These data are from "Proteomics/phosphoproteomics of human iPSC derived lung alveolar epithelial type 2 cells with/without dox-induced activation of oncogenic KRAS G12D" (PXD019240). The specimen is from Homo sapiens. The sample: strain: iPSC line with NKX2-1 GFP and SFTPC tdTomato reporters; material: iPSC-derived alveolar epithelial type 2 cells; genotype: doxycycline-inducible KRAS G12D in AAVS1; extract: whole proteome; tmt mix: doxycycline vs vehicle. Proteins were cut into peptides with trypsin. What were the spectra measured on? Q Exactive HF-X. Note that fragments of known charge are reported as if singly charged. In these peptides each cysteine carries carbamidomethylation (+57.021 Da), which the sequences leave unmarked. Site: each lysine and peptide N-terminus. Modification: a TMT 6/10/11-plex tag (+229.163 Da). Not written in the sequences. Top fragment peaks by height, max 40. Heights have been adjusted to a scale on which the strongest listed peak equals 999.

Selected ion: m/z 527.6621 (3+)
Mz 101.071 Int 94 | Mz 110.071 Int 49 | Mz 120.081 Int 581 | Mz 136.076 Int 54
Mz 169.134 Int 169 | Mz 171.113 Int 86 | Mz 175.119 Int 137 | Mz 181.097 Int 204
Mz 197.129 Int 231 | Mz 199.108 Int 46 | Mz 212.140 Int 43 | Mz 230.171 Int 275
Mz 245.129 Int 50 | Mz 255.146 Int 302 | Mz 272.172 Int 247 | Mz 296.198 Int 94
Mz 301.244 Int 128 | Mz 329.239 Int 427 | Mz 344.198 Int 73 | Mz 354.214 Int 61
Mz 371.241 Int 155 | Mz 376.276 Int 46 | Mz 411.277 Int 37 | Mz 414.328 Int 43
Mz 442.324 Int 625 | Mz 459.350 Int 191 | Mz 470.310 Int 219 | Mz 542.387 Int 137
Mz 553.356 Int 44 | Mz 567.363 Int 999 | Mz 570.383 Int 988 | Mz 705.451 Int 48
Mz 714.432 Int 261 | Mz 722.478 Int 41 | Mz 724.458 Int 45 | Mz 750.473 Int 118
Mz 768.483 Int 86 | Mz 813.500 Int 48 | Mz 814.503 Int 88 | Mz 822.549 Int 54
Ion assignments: y1 +R (175.119); y2 +P (272.172); y3 +V (371.241); y4 +V (470.310); y5 +P (567.363); y6 +F (714.432); y7 +V (813.500); b1 +V (329.239); b2 +L (442.324); b3 +Q (570.383); b5 +PT (768.483); y2-NH3 (255.146); y3-NH3 (354.214); b3-NH3 (553.356); b5-H2O (750.473); a1 (301.244); a2 (414.328); a3 (542.387); internal PV-CO (169.134); internal PT-CO (171.113); internal PT-H2O (181.097); internal PV (197.129); internal PT (199.108); internal FP (245.129); internal PVV (296.198); internal VFP (344.198); immonium Q (101.071); immonium F (120.081); tag ion (230.171)
Leading candidate: VLQPTVFPVVPR
Certainty: very high
Molecular formula: C73[13C]4H126N17[15N]O17 | Mass error: -0.5 ppm | Matched intensity: 91% | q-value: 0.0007 | Taxon: Homo sapiens | Precursor neutral mass: 1579.964 Da | Order not shown by the fragments: P4-T5